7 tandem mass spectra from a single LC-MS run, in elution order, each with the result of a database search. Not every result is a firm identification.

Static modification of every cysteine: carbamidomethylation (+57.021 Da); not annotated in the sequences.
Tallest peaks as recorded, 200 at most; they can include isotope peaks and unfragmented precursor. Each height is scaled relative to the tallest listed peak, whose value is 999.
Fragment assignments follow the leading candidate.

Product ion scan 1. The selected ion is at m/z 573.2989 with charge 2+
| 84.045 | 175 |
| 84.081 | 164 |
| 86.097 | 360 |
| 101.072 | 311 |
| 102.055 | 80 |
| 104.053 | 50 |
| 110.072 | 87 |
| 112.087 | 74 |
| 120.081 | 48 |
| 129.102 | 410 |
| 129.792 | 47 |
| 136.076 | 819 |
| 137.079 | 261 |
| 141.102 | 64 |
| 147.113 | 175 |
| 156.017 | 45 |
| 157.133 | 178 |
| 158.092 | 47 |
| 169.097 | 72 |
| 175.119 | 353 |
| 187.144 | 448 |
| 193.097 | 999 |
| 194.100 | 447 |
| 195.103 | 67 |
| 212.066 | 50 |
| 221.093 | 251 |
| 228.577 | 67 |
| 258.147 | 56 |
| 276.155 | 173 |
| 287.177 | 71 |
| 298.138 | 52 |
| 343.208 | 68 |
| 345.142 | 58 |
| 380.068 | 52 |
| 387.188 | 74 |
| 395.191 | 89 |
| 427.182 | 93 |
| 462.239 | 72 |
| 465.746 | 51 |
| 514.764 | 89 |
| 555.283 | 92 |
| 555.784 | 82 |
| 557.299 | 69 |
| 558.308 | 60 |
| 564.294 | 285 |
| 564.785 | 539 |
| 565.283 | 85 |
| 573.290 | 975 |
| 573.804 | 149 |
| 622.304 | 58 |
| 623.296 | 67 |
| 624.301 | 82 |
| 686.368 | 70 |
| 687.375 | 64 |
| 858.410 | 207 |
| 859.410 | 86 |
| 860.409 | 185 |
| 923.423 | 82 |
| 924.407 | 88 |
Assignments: -
Leading candidate: unidentified

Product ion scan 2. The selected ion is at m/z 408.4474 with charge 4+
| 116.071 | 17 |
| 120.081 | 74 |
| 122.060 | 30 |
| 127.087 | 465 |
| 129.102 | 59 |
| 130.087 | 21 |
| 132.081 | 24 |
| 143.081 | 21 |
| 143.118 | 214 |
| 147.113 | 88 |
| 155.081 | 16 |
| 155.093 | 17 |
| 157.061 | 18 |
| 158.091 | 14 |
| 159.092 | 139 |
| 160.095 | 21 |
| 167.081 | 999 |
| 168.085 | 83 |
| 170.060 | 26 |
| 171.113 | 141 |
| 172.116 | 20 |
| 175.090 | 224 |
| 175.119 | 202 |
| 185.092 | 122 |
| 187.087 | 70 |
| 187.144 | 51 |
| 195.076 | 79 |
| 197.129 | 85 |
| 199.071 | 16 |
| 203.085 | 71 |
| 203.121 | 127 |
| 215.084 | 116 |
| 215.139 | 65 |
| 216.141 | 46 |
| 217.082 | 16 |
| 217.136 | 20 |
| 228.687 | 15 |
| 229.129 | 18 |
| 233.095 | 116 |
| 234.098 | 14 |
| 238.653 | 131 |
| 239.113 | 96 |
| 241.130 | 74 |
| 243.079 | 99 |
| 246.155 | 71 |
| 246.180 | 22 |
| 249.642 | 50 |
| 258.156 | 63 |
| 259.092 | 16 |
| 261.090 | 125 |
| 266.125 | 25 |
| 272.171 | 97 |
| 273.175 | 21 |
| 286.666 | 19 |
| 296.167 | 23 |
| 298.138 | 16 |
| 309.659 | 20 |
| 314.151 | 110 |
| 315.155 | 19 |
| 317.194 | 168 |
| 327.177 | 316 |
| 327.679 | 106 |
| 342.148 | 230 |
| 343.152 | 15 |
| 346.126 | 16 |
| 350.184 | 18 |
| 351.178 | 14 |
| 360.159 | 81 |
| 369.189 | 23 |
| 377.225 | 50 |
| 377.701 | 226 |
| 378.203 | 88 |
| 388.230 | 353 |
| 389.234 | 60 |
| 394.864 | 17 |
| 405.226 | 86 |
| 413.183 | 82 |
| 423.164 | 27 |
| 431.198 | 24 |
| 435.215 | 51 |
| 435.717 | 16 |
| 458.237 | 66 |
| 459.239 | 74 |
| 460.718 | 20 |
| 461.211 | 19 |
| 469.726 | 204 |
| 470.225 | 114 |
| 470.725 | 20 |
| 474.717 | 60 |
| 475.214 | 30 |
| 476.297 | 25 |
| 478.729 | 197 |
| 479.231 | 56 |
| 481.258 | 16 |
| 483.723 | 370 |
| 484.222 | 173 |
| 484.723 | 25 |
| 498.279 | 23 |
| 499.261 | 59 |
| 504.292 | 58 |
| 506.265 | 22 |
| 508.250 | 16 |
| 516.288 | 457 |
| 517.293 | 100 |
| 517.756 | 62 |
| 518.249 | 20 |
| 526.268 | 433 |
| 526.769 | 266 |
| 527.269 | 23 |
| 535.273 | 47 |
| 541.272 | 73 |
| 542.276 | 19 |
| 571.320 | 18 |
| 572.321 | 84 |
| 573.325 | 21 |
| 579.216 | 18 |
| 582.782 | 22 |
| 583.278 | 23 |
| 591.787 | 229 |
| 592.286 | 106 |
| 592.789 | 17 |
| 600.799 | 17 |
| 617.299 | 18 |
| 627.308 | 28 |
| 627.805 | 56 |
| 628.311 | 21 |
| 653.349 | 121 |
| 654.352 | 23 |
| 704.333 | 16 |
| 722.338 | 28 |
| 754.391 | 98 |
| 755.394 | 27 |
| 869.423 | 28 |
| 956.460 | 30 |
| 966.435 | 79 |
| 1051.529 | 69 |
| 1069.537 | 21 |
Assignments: 143.08 = internal AA | 143.12 = internal VA-CO | 158.09 = y1-NH3+ | 171.11 = internal VA | 172.12 = internal VA isotope | 175.09 = internal AM-CO | 175.12 = y1+ | 199.07 = internal DT-H2O | 203.09 = internal AM | 217.08 = internal DT | 229.13 = y2-NH3+ | 233.10 = a2+ | 234.10 = a2+ isotope | 239.11 = internal TH | 243.08 = b2-H2O+ | 246.16 = y2+ | 261.09 = b2+ | 266.13 = internal HQ | 317.19 = y3+ | 327.18 = y6++ | 327.68 = y6++ isotope | 342.15 = b3-H2O+ | 343.15 = b3-H2O+ isotope | 360.16 = b3+ | 369.19 = y7-NH3++ | 377.70 = y7++ | 378.20 = y7++ isotope | 388.23 = y4+ | 389.23 = y4+ isotope | 413.18 = b4-H2O+ | 431.20 = b4+ | 435.22 = y8++ | 435.72 = y8++ isotope | 469.73 = y9-H2O++ | 470.23 = y9-H2O++ isotope | 470.73 = y9-H2O++ 2nd isotope | 478.73 = y9++ | 479.23 = y9++ isotope | 499.26 = y5-NH3+ | 516.29 = y5+ | 517.29 = y5+ isotope | 526.27 = y10-H2O++ | 526.77 = y10-H2O++ isotope | 527.27 = y10-H2O++ 2nd isotope | 535.27 = y10++ | 591.79 = y11-H2O++ | 592.29 = y11-H2O++ isotope | 592.79 = y11-H2O++ 2nd isotope | 600.80 = y11++ | 627.31 = y12-H2O++ | 653.35 = y6+ | 654.35 = y6+ isotope | 754.39 = y7+ | 755.39 = y7+ isotope | 869.42 = y8+ | 956.46 = y9+ | 1051.53 = y10-H2O+ | 1069.54 = y10+
Leading candidate: EMVAMLSDTHQAAAR
Probability: 0.99
Other possibilities: none close

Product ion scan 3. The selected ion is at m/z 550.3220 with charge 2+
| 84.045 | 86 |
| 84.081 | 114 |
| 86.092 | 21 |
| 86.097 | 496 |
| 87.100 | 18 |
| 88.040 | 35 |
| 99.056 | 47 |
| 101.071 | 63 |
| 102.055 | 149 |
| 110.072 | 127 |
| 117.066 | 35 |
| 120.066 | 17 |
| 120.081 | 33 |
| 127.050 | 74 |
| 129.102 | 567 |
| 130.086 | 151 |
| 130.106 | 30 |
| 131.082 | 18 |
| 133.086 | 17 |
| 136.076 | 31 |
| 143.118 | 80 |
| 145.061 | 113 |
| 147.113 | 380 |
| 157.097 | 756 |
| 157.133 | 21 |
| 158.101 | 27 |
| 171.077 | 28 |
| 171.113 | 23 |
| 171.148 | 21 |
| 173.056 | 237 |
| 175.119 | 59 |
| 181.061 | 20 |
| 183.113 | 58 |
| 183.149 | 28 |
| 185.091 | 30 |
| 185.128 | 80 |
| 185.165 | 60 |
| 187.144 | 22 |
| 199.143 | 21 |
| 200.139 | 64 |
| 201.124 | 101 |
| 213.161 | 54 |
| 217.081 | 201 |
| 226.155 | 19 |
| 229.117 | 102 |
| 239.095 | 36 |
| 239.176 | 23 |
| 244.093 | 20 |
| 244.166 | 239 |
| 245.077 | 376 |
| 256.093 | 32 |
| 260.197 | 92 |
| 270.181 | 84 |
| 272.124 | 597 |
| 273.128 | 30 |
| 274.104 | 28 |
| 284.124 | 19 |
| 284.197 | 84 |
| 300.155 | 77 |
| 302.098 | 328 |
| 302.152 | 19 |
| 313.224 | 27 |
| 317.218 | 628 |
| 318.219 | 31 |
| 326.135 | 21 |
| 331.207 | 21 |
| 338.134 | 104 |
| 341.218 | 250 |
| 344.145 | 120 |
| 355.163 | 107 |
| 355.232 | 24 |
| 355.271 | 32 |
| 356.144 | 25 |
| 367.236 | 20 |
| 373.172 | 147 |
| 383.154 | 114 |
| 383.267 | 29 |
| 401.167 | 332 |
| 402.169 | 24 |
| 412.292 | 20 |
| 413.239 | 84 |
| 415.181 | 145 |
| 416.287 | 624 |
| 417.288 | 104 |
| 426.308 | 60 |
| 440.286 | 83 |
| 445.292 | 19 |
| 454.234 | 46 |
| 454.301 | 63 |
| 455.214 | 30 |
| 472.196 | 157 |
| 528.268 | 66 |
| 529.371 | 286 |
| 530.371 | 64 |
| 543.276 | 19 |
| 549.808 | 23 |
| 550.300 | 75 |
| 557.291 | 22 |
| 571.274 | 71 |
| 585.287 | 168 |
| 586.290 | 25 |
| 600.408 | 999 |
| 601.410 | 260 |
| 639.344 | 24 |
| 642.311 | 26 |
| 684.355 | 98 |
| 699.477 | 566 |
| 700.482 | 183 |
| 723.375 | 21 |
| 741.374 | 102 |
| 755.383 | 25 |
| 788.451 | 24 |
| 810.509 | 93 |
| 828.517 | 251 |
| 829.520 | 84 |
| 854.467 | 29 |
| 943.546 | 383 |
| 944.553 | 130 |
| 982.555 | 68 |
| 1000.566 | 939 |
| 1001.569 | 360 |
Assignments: -
Leading candidate: no confident match

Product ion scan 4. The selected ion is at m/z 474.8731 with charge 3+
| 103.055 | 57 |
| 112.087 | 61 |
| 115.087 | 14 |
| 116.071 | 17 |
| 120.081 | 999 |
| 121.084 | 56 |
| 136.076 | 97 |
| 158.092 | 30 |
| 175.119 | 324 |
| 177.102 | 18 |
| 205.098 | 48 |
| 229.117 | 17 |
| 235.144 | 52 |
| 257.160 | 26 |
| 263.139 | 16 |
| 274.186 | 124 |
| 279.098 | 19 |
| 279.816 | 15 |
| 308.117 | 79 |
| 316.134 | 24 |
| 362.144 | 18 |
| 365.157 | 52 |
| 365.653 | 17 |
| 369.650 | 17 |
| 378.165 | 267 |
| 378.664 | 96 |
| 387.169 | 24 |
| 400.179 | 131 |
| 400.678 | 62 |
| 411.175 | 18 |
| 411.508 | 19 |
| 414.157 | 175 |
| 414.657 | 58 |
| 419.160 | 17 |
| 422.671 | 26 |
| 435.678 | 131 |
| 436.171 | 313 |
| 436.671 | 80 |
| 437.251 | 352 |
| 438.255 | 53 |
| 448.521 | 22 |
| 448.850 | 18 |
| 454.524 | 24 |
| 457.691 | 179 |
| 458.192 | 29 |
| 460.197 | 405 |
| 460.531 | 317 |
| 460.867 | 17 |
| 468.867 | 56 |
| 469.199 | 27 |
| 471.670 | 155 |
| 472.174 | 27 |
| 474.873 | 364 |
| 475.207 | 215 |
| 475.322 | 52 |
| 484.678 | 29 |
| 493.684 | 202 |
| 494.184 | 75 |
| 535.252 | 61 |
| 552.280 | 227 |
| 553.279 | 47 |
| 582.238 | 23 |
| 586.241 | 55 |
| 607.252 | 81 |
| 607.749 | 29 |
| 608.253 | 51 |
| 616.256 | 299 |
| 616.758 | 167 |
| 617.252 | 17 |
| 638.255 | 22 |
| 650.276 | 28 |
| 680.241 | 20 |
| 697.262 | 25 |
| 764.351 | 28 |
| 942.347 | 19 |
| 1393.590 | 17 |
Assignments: -
Leading candidate: unidentified

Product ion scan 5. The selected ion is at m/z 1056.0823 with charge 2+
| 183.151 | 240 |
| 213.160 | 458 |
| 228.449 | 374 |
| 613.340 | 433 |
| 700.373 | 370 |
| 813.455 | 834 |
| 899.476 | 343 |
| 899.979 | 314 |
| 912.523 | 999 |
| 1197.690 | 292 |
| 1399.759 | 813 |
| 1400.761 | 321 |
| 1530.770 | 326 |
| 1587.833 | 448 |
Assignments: 213.16 = b2+ | 613.34 = y6+ | 700.37 = y7+ | 813.46 = y8+ | 899.48 = y18++ | 899.98 = y18++ isotope | 912.52 = y9+ | 1197.69 = y12+ | 1399.76 = y14+ | 1400.76 = y14+ isotope
Leading candidate: VLTPLGMSDTAIVLSPAQAAR
Probability: 0.99
Other possibilities: none close

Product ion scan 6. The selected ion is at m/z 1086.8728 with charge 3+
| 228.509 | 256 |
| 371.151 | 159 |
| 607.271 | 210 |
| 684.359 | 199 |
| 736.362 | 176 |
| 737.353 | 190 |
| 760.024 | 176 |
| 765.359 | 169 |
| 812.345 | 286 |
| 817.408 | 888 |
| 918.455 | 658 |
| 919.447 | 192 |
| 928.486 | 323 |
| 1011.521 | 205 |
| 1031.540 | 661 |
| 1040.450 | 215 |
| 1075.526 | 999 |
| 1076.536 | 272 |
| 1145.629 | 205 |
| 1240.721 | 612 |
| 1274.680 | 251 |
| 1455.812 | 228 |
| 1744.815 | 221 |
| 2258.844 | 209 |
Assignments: 607.27 = y5+ | 684.36 = b6+ | 765.36 = b14++ | 817.41 = y7+ | 918.46 = y8+ | 928.49 = b8+ | 1011.52 = b9-CH4SO+ | 1031.54 = y9+ | 1075.53 = b9+ | 1076.54 = b9+ isotope
Leading candidate: LREGVEMIM[Oxidation]PGDNAELDVELITPIAMEEK
Probability: 0.90
Other possibilities: none close

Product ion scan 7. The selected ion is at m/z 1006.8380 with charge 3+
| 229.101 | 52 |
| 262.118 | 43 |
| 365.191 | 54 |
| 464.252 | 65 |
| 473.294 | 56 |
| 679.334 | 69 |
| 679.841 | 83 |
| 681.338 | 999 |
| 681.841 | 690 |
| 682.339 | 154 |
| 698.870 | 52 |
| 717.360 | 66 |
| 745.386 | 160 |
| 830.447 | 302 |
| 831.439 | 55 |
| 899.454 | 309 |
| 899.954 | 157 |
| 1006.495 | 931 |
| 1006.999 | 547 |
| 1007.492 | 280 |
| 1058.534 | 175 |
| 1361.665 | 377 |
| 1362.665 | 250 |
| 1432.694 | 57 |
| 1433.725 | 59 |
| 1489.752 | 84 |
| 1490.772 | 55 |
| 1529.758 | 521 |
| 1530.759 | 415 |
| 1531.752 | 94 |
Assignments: -
Leading candidate: no confident match

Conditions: Sample species: Caulobacter vibrioides. Experimental condition: strain: NA1000 derivative; material: cells; extract: anti-FLAG co-immunoprecipitation after formaldehyde crosslinking. The proteins underwent trypsin digestion. Spectra were recorded on Q Exactive Plus using HCD fragmentation.